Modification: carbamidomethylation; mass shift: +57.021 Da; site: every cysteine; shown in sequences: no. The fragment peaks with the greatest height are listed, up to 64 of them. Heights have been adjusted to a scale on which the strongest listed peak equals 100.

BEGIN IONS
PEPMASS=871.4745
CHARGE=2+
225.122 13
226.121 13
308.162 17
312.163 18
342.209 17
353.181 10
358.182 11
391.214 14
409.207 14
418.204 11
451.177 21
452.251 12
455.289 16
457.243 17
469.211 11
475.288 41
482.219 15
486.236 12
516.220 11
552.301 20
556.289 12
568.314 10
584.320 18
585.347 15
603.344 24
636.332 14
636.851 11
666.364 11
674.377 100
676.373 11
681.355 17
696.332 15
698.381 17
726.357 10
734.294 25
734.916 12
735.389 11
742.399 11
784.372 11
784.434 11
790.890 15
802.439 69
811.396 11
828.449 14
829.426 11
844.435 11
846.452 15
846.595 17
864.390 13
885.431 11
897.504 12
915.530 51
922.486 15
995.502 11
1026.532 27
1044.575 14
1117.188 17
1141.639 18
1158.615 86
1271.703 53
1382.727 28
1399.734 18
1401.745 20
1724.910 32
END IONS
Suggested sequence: LQTQLNELQAQLSQK
Probability: 99%
Modifications: none; Intensity explained: 47%; Bond coverage: 9 of 14; Measured neutral mass: 1740.934 Da; Residues whose order the peaks leave open: L1-T3, L12-K15
Explained peaks:
| m/z | ion |
|---|---|
| 475.288 | y4 |
| 603.344 | y5 |
| 674.377 | y6 |
| 802.439 | y7 |
| 915.530 | y8 |
| 1044.575 | y9 |
| 1158.615 | y10 |
| 1271.703 | y11 |
| 1399.734 | y12 |
| 698.381 | b6 |
| 784.434 | y7-H2O |
| 897.504 | y8-H2O |
| 1382.727 | y12-NH3 |
| 742.399 | y13-NH3^2 |
| 225.122 | b2-NH3 |
| 681.355 | b6-NH3 |
| 922.486 | b8-H2O |
| 457.243 | internal TQLN |

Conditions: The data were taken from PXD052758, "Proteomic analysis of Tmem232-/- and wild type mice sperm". This sample is of Mus musculus origin. Conditions of this sample: material: sperm from caudal epididymis; time: 8 weeks old; multiplexed genotypes: Tmem232 knockout and wild type. The protease used was trypsin. Recorded on timsTOF Pro. Processing: isotope clusters collapsed and converted to charge 1; other peaks left as measured.